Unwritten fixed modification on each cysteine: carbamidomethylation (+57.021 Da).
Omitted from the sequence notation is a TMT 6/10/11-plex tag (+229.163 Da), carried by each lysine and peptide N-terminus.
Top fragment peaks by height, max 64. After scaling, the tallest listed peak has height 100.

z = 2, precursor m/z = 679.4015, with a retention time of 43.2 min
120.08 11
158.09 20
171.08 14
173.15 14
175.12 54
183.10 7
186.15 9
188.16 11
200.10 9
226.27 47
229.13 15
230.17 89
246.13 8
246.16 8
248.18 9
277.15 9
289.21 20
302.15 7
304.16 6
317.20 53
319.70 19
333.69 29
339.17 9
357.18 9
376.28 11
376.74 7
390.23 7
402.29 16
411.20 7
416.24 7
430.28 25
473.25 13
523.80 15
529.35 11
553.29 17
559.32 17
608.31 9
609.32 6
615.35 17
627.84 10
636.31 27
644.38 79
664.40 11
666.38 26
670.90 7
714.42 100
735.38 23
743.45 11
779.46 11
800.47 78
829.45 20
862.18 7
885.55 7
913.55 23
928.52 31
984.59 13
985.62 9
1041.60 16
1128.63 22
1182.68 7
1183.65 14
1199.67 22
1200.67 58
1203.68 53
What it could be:
  SIVDVGLAQAR: 0.99
Molecular formula: C56[13C]4H105N16[15N]O18
Intensity explained: 53%
Bonds covered: 10 of 10
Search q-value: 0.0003
Source protein: SPRY domain-containing protein 3 (SPRYD3, Q8NCJ5)
Residues: 241-251
Organism: Homo sapiens
Measured neutral mass: 1356.788 Da
Residues the ladder does not order: none
Assignments:
120.08 11 unknown
158.09 20 y_1-NH3
171.08 14 unknown
173.15 14 unknown
175.12 54 y_1
183.10 7 unknown
186.15 9 unknown
188.16 11 unknown
200.10 9 internal AQ
226.27 47 unknown
229.13 15 y_2-NH3
230.17 89 cleaved tag
246.13 8 unknown
246.16 8 y_2
248.18 9 unknown
277.15 9 unknown
289.21 20 a_1
302.15 7 unknown
304.16 6 unknown
317.20 53 b_1
319.70 19 unknown
333.69 29 unknown
339.17 9 unknown
357.18 9 y_3-NH3
376.28 11 unknown
376.74 7 unknown
390.23 7 unknown
402.29 16 a_2
411.20 7 unknown
416.24 7 unknown
430.28 25 b_2
473.25 13 unknown
523.80 15 unknown
529.35 11 b_3
553.29 17 unknown
559.32 17 unknown
608.31 9 unknown
609.32 6 unknown
615.35 17 y_6
627.84 10 unknown
636.31 27 unknown
644.38 79 b_4
664.40 11 unknown
666.38 26 unknown
670.90 7 precursor-NH3 2+
714.42 100 y_7
735.38 23 unknown
743.45 11 b_5
779.46 11 unknown
800.47 78 b_6
829.45 20 y_8
862.18 7 unknown
885.55 7 unknown
913.55 23 b_7
928.52 31 y_9
984.59 13 b_8
985.62 9 unknown
1041.60 16 y_10
1128.63 22 unknown
1182.68 7 unknown
1183.65 14 unknown
1199.67 22 unknown
1200.67 58 unknown
1203.68 53 unknown

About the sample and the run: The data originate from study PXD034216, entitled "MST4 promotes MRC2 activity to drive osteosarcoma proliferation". The sample is from Homo sapiens. Sample conditions: strain: SaOS-2; material: osteosarcoma cells; tmt mix: MST4 overexpression and empty vector control, three replicates each. Digestion was done with trypsin. Instrument: Orbitrap Fusion (fragmentation by HCD).